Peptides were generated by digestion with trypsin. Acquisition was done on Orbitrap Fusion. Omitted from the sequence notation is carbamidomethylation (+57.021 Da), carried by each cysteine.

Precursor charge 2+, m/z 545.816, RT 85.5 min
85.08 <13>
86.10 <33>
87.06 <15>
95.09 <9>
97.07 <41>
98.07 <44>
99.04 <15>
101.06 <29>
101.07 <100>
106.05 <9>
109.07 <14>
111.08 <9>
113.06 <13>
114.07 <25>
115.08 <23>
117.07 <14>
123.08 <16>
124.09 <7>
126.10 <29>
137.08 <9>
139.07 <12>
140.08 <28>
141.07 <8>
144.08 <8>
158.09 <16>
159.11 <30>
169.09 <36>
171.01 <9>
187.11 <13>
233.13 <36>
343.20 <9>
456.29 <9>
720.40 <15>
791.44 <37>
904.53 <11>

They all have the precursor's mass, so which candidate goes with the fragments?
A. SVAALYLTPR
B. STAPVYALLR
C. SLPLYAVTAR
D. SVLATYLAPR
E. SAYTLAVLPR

SVLATYLAPR (D).

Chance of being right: 99%
Peak assignments:
m/z 343.20: y3
m/z 456.29: y4
m/z 720.40: y6
m/z 791.44: y7
m/z 904.53: y8
m/z 187.11: b2
m/z 158.09: y1-NH3
m/z 159.11: a2
m/z 86.10: immonium L/I